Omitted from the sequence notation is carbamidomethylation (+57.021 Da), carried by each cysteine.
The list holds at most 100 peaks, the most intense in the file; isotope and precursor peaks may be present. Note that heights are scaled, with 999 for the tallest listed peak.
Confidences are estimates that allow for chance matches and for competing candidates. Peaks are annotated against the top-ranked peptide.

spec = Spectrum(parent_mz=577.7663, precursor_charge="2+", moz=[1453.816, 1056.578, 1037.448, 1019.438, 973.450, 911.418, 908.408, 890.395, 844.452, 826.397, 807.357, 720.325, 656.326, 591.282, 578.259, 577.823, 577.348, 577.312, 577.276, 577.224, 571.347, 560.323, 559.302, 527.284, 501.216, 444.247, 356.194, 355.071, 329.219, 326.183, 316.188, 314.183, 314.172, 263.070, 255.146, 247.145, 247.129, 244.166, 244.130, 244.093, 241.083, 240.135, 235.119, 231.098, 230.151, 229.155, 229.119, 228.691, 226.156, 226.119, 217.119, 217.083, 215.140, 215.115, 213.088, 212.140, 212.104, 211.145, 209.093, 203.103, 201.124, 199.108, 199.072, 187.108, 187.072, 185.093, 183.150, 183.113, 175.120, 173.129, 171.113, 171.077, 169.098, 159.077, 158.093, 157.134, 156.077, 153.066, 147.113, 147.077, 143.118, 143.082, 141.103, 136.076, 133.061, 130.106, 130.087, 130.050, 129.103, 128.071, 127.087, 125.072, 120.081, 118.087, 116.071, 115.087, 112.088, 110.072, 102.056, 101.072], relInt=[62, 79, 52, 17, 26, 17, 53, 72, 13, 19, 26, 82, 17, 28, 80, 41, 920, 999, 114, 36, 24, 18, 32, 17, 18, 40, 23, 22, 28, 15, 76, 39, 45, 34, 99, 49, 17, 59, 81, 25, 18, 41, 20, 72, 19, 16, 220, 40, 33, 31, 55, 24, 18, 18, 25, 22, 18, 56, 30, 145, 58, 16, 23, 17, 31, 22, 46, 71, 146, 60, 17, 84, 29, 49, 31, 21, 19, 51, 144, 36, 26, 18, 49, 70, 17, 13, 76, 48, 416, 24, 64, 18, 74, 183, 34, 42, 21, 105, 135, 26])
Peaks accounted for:
118.087  y1
247.129  y2
230.151  b2
329.219  b3
444.247  b4
591.282  b5
720.325  b6
807.357  b7
908.408  b8
1037.448  b9
229.119  y2-H2O
212.140  b2-H2O
527.284  b5-CH4SO
656.326  b6-CH4SO
890.395  b8-H2O
973.450  b9-CH4SO
1019.438  b9-H2O
102.056  Imm-E
Putative peptide: KTVDM[Oxidation]ESTEV
Confidence: firm
Formula: C46H79N11O21S; Calculated mass: 1153.5173 Da; Matched intensity: 15%; Bond coverage: 8 of 9; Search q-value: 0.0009; Protein match: Alpha-S2-casein (CSN1S2, P02663); Position in protein: 152-161; Precursor neutral mass: 1153.518 Da; Specificity: one end was not made by the enzyme; Residues whose order the peaks leave open: K1-T2

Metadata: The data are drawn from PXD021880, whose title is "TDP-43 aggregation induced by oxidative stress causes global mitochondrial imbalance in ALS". The sample was taken from Mus musculus. Proteins were proteolysed with trypsin. Recorded on Q Exactive HF. The peak lists were processed by MaxQuant, which moves fragments of known charge to their 1+ m/z.